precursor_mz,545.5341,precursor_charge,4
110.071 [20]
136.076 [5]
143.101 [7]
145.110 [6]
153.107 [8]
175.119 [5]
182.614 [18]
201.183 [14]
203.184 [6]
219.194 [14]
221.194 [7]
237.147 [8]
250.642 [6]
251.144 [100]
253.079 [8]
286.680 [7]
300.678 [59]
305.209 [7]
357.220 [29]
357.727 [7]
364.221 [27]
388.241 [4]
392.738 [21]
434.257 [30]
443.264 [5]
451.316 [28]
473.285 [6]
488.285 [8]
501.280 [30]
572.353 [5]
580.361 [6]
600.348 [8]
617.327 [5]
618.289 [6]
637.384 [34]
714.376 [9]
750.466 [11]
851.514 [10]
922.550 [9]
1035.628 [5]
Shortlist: {"[iTRAQ8plex]-TC[Carbamidomethyl]AYTNHTVLPEALER": "90%"}
Modifications: an iTRAQ 8-plex tag on the N-terminus and carbamidomethylation on C2
Chemical formula: C87[13C]7H151N26[15N]O30S
Calculated monoisotopic mass: 2178.1046 Da
Precursor mass error: +1.2 ppm
Matched intensity: 9%
Bond coverage: 4 of 15
Annotation: 110.071 (immonium H), 136.076 (immonium Y), 175.119 (y1), 488.285 (y4), 617.327 (y5), 618.289 (b8-H2O^2), 714.376 (y6)

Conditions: Biological source: Sus scrofa domesticus. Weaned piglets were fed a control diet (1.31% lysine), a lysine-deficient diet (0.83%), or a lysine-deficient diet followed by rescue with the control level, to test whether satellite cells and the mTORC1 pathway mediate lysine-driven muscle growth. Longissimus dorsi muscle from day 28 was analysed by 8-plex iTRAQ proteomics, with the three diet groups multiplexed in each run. Sample conditions: run type: fraction series; strain: Duroc x Landrace x Large White crossbred; material: longissimus dorsi skeletal muscle; multiplexed diets: control (1.31% lysine), lysine deficiency (0.83% lysine), lysine rescue, pooled reference; fraction: 14. Digest: trypsin. Mass spectrometer: Orbitrap Fusion. Fragmentation method: HCD.